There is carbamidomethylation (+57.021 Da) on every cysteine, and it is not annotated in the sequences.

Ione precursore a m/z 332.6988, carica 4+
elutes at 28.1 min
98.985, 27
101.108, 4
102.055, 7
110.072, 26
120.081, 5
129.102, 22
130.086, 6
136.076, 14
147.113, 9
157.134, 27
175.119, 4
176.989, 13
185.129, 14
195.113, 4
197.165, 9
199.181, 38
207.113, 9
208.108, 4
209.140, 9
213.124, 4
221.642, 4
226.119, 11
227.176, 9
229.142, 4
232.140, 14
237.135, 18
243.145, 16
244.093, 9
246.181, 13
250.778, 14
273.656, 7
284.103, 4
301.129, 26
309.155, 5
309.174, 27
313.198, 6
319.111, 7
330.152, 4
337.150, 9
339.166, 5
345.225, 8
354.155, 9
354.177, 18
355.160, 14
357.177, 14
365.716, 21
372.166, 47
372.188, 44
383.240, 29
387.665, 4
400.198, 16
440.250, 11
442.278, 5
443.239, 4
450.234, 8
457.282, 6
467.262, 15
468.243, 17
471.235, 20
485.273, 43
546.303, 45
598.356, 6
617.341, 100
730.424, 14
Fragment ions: a1 = 101.108, Imm-E = 102.055, Imm-H = 110.072, y1-H2O = 129.102, y1-NH3 = 130.086, Imm-Y = 136.076, y1 = 147.113, IA-CO internal = 157.134, IA internal = 185.129, LI-CO internal = 199.181, HV-CO internal = 209.140, b2-NH3 = 226.119, LI internal = 227.176, HV internal = 237.135, b2 = 243.145, NE internal = 244.093, y2 = 246.181, y4++ = 273.656, YH internal = 301.129, y5++ = 309.174, NEL-H2O internal = 339.166, b3-H2O = 354.177, b3-NH3 = 355.160, NEL internal = 357.177, y6++ = 365.716, AYH internal = 372.166, b3 = 372.188, y3 = 383.240, YHV internal = 400.198, b4-H2O = 467.262, b4-NH3 = 468.243, AYHV internal = 471.235, b4 = 485.273, y4 = 546.303, b5 = 598.356, y5 = 617.341, y6 = 730.424
Possible identities:
- KNELIIAYHVK (prob. 99%)
Chemical formula: C62H102N16O16
Monoisotopic mass: 1326.7660 Da
Bonds covered: 9 of 10
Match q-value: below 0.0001
Protein match: NADH pyrophosphatase I of the Nudix family of hydrolases (H16_A2761, Q0K831)
Position in protein: 109-119
Observed mass: 1326.766 Da

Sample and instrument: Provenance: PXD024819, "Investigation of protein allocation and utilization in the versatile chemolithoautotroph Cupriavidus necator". The sample was taken from Cupriavidus necator H16. Digestion of the proteins employed trypsin. Instrument = Q Exactive HF; fragmentation = HCD.